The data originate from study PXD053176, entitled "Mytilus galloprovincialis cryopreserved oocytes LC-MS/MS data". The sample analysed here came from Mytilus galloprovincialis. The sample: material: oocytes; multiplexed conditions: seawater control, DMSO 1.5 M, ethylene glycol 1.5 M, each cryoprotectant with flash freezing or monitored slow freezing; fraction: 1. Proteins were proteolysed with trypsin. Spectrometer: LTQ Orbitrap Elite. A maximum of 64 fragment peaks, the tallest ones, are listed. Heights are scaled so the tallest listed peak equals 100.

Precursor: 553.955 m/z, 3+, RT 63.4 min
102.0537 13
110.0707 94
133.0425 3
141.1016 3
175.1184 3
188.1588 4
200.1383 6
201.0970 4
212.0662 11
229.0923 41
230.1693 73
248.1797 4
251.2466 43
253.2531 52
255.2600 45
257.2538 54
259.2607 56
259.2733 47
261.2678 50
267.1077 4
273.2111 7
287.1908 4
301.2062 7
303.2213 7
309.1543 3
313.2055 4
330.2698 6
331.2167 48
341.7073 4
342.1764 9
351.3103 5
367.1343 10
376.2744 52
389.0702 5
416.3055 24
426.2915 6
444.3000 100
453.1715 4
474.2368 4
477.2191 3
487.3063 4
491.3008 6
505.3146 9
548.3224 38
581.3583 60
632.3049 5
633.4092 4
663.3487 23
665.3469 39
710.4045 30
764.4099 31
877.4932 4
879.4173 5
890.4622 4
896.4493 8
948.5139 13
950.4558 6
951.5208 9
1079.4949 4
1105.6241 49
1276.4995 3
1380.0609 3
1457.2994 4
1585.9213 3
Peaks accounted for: {"y(1) +K[TMT6plex]": 376.2744, "y(2) +D": 491.3008, "y(3) +G": 548.3224, "y(4) +D": 663.3487, "y(6) +DT": 879.4173, "y(7) +A": 950.4558, "y(8) +E": 1079.4949, "b(1) +[TMT6plex]-T": 331.2167, "b(2) +I": 444.3000, "b(3) +H": 581.3583, "b(4) +E": 710.4045, "b(2)-H2O": 426.2915, "a(1)": 303.2213, "a(2)": 416.3055, "int HE": 267.1077, "int HEAD": 453.1715, "imm E": 102.0537, "imm H": 110.0707, "cleaved tag": 230.1693}
Matches:
#1 [TMT6plex]-TIHEADTDGDK[TMT6plex] | near certain
Modifications: a TMT 6/10/11-plex tag on the N-terminus and a TMT 6/10/11-plex tag on K11 | Chemical formula: C64[13C]8H116N16[15N]2O26 | Matched intensity: 46% | Bond coverage: 9 of 10 | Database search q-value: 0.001 | Source protein: Sulfhydryl light chain (MGAL_10B073907, A0A8B6CVZ3) | Species: Mytilus galloprovincialis | Measured neutral mass: 1658.843 Da | Residues whose order the peaks leave open: D6-T7